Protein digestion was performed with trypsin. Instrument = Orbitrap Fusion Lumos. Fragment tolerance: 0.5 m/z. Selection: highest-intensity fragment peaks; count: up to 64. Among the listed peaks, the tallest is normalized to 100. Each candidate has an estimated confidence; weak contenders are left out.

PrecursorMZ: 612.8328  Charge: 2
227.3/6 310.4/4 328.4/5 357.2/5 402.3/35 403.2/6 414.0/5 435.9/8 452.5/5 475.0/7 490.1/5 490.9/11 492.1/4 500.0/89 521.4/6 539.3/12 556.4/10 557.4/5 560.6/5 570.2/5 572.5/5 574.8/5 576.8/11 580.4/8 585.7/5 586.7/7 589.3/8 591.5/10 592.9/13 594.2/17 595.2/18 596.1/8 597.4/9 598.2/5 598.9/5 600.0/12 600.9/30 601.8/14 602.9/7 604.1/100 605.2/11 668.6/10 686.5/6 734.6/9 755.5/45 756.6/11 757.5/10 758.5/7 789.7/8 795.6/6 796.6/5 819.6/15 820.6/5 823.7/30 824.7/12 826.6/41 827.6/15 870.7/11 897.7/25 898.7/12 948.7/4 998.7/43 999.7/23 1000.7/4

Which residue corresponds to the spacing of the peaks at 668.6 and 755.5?
Observed difference: 86.9. Matching residue: serine (S). Residue mass: 87.0.

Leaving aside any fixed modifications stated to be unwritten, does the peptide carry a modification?
Nope.

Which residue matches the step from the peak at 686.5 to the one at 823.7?
The step is 137.2; histidine (H) has residue mass 137.1 and matches it.

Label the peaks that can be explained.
[(402.3, "y_4"), (539.3, "y_5 +H"), (668.6, "y_6 +E"), (755.5, "y_7 +S"), (826.6, "y_8 +A"), (414.0, "y_8^2"), (897.7, "y_9 +A"), (998.7, "y_10 +T"), (500.0, "y_10^2"), (556.4, "y_11^2 +L"), (227.3, "b_2 +LL"), (328.4, "b_3 +T"), (686.5, "b_7"), (823.7, "b_8 +H"), (521.4, "y_5-18"), (310.4, "b_3-18"), (452.5, "b_5-18"), (795.6, "a_8"), (604.1, "precursor-18^2"), (403.2, "y_4 isotope"), (756.6, "y_7 isotope"), (824.7, "b_8 isotope"), (827.6, "y_8 isotope"), (898.7, "y_9 isotope"), (999.7, "y_10 isotope")]

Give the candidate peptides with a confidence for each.
LLTAASEHPSAK
Match confidence: firm, 99%

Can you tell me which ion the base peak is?
Peak m/z 604.1 -> precursor-18^2: the whole peptide after loss of water.

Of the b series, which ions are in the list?
b2, b3, b7 and b8.

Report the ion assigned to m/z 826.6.
The ion y_8 gives the peak at m/z 826.6; it corresponds to the last 8 residues (ASEHPSAK), charge 1+.

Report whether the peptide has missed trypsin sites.
Missed cleavages: none.